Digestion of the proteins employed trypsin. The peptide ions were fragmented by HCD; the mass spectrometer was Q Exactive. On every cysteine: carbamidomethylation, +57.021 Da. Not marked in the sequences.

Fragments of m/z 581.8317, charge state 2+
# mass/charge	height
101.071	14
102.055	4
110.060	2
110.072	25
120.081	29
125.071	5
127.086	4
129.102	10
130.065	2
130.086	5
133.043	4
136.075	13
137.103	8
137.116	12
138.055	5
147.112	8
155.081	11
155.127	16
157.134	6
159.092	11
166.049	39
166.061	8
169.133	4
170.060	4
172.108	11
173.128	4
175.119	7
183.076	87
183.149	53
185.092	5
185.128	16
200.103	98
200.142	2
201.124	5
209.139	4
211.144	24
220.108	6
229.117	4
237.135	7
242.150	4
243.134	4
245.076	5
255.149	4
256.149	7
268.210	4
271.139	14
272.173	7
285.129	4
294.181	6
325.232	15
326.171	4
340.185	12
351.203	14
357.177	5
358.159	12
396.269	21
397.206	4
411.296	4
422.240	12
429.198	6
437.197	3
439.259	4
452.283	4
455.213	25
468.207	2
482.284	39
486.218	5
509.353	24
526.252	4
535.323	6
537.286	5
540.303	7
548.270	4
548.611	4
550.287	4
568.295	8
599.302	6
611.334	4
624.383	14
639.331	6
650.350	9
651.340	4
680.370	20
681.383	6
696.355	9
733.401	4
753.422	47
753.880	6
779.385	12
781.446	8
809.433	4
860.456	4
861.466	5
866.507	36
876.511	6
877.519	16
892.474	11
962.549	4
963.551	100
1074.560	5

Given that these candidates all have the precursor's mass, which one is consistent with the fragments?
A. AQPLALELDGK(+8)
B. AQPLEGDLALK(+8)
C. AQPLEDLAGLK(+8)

Option C.

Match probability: 99%
Interpreted peaks: 101.07 is Imm-Q, 102.06 is Imm-E, 137.12 is y1-H2O, 155.13 is y1, 157.13 is internal-LA-CO, 172.11 is a2, 183.08 is b2-NH3, 183.15 is internal-PL-CO, 185.13 is internal-LA, 200.10 is b2, 201.12 is internal-DL-CO, 211.14 is internal-PL, 229.12 is internal-DL, 242.15 is internal-LAG, 243.13 is internal-LE, 245.08 is internal-ED, 268.21 is y2, 325.23 is y3, 340.19 is internal-PLE, 357.18 is internal-DLAG, 358.16 is internal-LED, 396.27 is y4, 429.20 is internal-EDLA, 455.21 is internal-PLED, 482.28 is y9(2+), 509.35 is y5, 568.30 is internal-PLEDL, 624.38 is y6, 639.33 is internal-PLEDLA, 753.42 is y7, 866.51 is y8, 963.55 is y9